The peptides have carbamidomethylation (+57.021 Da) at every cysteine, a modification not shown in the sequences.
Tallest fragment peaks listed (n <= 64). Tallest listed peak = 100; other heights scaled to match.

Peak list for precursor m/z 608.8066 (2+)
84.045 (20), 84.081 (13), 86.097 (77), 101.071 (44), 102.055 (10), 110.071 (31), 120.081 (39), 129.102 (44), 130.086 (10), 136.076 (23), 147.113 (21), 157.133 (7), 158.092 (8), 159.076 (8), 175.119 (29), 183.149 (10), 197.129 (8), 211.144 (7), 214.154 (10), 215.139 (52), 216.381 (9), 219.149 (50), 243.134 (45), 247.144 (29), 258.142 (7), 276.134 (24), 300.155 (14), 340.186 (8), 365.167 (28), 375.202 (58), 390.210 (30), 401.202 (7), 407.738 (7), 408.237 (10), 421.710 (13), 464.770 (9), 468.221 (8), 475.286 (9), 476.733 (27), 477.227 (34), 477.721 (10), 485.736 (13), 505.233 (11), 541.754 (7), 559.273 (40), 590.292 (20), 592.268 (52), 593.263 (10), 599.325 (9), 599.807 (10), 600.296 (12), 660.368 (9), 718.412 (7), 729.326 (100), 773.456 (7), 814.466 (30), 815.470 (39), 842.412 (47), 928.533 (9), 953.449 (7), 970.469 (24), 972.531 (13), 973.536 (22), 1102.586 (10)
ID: VFQIHSDSQR (prob. 99%)
Chemical formula: C52H81N17O17
Monoisotopic mass: 1215.5996 Da
Share of listed intensity explained: 61%
Observed mass: 1215.599 Da
Specificity: one end was not made by the enzyme
Marked peaks: Imm-Q-NH3 = 84.045, Imm-L/I = 86.097, Imm-Q = 101.071, Imm-H = 110.071, Imm-F = 120.081, y1-NH3 = 158.092, y1 = 175.119, a2 = 219.149, b2 = 247.144, internal FQ = 276.134, y6++ = 365.167, b3 = 375.202, y3 = 390.210, y7++ = 421.710, y8-H2O++ = 476.733, y8-NH3++ = 477.227, y8++ = 485.736, y4 = 505.233, y9++ = 559.273, y5 = 592.268, prec-H2O++ = 599.807, prec-NH3++ = 600.296, y6 = 729.326, y7 = 842.412, y8-NH3 = 953.449, y8 = 970.469

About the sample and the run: The origin of the sample is Mus musculus. The sample: strain: C57BL/6; material: jejunum enterocytes. Protease used: trypsin. Precursors were fragmented using HCD.